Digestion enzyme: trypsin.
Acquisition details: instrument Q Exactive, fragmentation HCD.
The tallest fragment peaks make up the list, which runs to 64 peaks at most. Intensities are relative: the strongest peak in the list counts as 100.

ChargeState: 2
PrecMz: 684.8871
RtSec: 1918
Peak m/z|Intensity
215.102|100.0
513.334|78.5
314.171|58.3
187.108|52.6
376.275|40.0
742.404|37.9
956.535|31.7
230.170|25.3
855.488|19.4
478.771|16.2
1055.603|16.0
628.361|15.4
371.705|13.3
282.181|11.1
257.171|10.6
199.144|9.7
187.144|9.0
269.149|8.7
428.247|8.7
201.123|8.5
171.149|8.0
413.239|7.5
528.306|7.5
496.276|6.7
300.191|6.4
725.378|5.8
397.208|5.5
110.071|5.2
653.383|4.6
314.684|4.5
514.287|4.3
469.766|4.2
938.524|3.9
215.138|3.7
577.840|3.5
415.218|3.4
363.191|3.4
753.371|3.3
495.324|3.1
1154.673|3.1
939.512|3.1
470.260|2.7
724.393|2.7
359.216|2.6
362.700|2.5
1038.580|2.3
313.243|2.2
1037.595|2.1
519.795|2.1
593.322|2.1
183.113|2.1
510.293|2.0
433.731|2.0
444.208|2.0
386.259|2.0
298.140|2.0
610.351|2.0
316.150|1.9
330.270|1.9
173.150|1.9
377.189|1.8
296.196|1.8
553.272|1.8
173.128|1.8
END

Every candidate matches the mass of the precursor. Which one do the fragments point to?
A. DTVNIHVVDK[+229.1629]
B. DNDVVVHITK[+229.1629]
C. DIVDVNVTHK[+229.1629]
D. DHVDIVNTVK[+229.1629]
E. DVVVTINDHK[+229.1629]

E, peptide DVVVTINDHK[+229.1629].

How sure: 99%
Fragment annotation:
b2+	215.102
y2+	513.334
b3+	314.171
a2+	187.108
y1+	376.275
y4+	742.404
y6+	956.535
whole tag	230.170
y5+	855.488
y6++	478.771
y7+	1055.603
y3+	628.361
int. VVT-H2O	282.181
int. VV	199.144
int. TI-CO	187.144
y5++	428.247
int. VT	201.123
int. VV-CO	171.149
b4+	413.239
y7++	528.306
b5-H2O+	496.276
int. VVT	300.191
y4-NH3+	725.378
imm(H)	110.071
b5+	514.287
y6-H2O++	469.766
y6-H2O+	938.524
int. TI	215.138
y8++	577.840
y2-H2O+	495.324
y8+	1154.673
y6-NH3+	939.512
y6-NH3++	470.260
b7-NH3+	724.393
y7-NH3+	1038.580
y7-H2O+	1037.595
y7-NH3++	519.795
int. VT-H2O	183.113
int. TIND	444.208
y3-H2O+	610.351
int. VT-CO	173.128